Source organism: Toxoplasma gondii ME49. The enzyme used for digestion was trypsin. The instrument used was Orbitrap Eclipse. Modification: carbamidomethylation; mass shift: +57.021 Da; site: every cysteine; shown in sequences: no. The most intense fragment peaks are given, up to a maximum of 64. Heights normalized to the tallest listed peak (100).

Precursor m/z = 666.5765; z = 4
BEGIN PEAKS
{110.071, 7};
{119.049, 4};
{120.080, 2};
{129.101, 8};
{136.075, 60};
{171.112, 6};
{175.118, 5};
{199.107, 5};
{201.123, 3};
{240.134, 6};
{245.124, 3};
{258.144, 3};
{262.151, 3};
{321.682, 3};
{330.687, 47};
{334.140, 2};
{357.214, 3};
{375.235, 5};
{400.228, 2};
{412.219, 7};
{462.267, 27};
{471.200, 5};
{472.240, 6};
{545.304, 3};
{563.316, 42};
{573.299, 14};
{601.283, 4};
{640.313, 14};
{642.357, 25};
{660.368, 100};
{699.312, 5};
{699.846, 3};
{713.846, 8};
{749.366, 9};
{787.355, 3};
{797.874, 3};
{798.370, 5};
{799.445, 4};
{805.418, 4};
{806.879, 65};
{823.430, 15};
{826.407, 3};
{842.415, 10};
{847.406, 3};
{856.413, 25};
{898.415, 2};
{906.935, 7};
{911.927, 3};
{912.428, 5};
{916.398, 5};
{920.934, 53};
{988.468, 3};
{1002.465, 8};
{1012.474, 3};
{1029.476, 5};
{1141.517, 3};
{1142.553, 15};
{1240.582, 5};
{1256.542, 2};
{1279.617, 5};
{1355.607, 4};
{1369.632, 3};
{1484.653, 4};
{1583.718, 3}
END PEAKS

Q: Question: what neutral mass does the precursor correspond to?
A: 2662.277 Da, which is the difference m/z − 1.00728 multiplied by 4.

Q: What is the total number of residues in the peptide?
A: The peptide is 23 residues long.

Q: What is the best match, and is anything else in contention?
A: KEVDEGEELLHFADVEYPTSISR
Estimated probability: 99%
Runners-up: none

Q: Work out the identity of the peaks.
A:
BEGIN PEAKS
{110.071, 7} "immonium H";
{119.049, 4} "n/a";
{120.080, 2} "immonium F";
{129.101, 8} "n/a";
{136.075, 60} "immonium Y";
{171.112, 6} "internal-PT-CO";
{175.118, 5} "y1";
{199.107, 5} "internal-PT";
{201.123, 3} "internal-SI";
{240.134, 6} "b2-H2O";
{245.124, 3} "y2-NH3";
{258.144, 3} "b2";
{262.151, 3} "y2";
{321.682, 3} "y6-H2O++";
{330.687, 47} "y6++";
{334.140, 2} "internal-FAD";
{357.214, 3} "b3";
{375.235, 5} "y3";
{400.228, 2} "n/a";
{412.219, 7} "y7++";
{462.267, 27} "y4";
{471.200, 5} "internal-HFAD";
{472.240, 6} "b4";
{545.304, 3} "y5-H2O";
{563.316, 42} "y5";
{573.299, 14} "n/a";
{601.283, 4} "b5";
{640.313, 14} "b11++";
{642.357, 25} "y6-H2O";
{660.368, 100} "y6";
{699.312, 5} "n/a";
{699.846, 3} "n/a";
{713.846, 8} "b12++";
{749.366, 9} "b13++";
{787.355, 3} "n/a";
{797.874, 3} "b14-H2O++";
{798.370, 5} "b14-NH3++";
{799.445, 4} "n/a";
{805.418, 4} "y7-H2O";
{806.879, 65} "b14++";
{823.430, 15} "y7";
{826.407, 3} "n/a";
{842.415, 10} "n/a";
{847.406, 3} "b15-H2O++";
{856.413, 25} "b15++";
{898.415, 2} "n/a";
{906.935, 7} "n/a";
{911.927, 3} "b16-H2O++";
{912.428, 5} "b16-NH3++";
{916.398, 5} "b8";
{920.934, 53} "b16++";
{988.468, 3} "n/a";
{1002.465, 8} "b17++";
{1012.474, 3} "n/a";
{1029.476, 5} "b9";
{1141.517, 3} "n/a";
{1142.553, 15} "b10";
{1240.582, 5} "n/a";
{1256.542, 2} "n/a";
{1279.617, 5} "b11";
{1355.607, 4} "n/a";
{1369.632, 3} "n/a";
{1484.653, 4} "n/a";
{1583.718, 3} "n/a"
END PEAKS

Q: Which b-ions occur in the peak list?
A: b2, b3, b4, b5, b8, b9, b10, b11, b12, b13, b14, b15, b16 and b17.

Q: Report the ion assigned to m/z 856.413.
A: The peak at m/z 856.413 is b15++: the first 15 residues (KEVDEGEELLHFADV), charge 2+.

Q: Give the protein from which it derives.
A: Transmembrane protein (TGME49_258870, S8F787), residues 527 to 549.

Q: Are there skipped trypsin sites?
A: Yes; the enzyme missed 1, after K1.